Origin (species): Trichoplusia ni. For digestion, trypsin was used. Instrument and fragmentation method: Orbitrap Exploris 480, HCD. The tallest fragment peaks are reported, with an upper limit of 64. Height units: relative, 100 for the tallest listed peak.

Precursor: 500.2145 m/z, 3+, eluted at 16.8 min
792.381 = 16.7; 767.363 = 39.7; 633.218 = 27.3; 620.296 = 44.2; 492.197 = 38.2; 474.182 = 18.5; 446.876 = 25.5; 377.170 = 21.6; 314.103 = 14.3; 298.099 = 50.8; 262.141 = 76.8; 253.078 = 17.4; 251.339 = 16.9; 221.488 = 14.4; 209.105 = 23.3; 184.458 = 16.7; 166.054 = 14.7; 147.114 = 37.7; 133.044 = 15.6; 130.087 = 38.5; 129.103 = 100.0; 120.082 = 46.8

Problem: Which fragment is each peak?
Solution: 147.11: y1+; 262.14: y2+; 377.17: y3+; 492.20: y4+; 620.30: y5+; 767.36: y6+; 446.88: y11+++; 298.10: b2+; 633.22: b5+; 129.10: y1-H2O+; 130.09: y1-NH3+; 474.18: y4-H2O+; 133.04: a1+; 120.08: Imm-F

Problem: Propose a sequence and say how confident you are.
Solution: C(+57.02)HSTM(+15.99)VFKDDDK
Posterior probability: 99%